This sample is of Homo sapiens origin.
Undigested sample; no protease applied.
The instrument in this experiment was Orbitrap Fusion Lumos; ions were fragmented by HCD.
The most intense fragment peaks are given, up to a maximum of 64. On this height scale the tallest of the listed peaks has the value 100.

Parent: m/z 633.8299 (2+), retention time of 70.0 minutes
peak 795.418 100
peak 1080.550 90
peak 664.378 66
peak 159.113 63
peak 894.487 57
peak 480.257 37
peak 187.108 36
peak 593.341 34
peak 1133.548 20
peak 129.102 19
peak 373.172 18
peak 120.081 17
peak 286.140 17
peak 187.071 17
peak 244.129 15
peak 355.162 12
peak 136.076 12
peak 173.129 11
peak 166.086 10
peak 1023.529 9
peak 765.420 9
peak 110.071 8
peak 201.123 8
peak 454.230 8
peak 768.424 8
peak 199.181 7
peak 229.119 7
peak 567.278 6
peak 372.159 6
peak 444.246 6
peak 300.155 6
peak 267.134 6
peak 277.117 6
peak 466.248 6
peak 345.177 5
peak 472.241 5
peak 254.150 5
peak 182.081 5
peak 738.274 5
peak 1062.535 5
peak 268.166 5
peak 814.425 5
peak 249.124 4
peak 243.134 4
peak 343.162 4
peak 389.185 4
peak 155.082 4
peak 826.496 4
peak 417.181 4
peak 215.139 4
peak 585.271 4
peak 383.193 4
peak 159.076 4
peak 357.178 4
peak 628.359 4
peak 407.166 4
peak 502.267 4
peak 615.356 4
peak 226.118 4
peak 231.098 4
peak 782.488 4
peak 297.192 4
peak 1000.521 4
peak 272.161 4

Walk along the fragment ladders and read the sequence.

With a charge of 2+, the precursor at m/z 633.8299 amounts to 1265.645 Da as a neutral molecule.

The y ions, taken from the C-terminus, build up from water plus a proton (19.018):
y1 166.086: +147.068 = F
y2 267.134: +101.048 = T
y4 480.257: +213.123 = a gap that fits G + R, or N + V (order open)
y5 593.341: +113.084 = L/I
y6 664.378: +71.037 = A
y7 795.418: +131.040 = M
y8 894.487: +99.069 = V
y9 1023.529: +129.042 = E
y10 1080.550: +57.021 = G
Subtract the last y ion from the whole peptide (MH+): 186.10 = a gap that fits S + V (order open)

We read the b series from the N-terminus, starting from a proton (1.007):
b2 187.108: +186.101 = a gap that fits S + V (order open)
b3 244.129: +57.021 = G
b4 373.172: +129.043 = E
b5 472.241: +99.069 = V
b(n) 1000.521: +528.280 = residues left unassigned
Delta mass, final b ion to full peptide (MH+ minus water): 248.12 = a gap that fits F + T (order open)

Partial sequence: {186.101}GEVMAL{213.123}TF. L stands for leucine or isoleucine, which have the same mass.

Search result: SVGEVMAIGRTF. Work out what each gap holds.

186.101 Da is SV, whose residues add up to 186.100.
213.123 Da is GR, whose residues add up to 213.123.
Peptide mass: 1265.644 Da (calculated).

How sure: almost certain, 99%
Assignments: Imm-F at 120.081 | internal GE-CO at 159.076 | a2 at 159.113 | y1 at 166.086 | internal GE at 187.071 | b2 at 187.108 | internal EV-CO at 201.123 | b3-H2O at 226.118 | internal EV at 229.119 | b3 at 244.129 | y2-H2O at 249.124 | y2 at 267.134 | internal VGE at 286.140 | a4 at 345.177 | b4-H2O at 355.162 | b4 at 373.172 | internal GEVM at 417.181 | a5 at 444.246 | b5-H2O at 454.230 | b5 at 472.241 | y4 at 480.257 | b6-H2O at 585.271 | y5 at 593.341 | y6 at 664.378 | y7 at 795.418 | y8 at 894.487 | b10 at 1000.521 | y9 at 1023.529 | y10-H2O at 1062.535 | y10 at 1080.550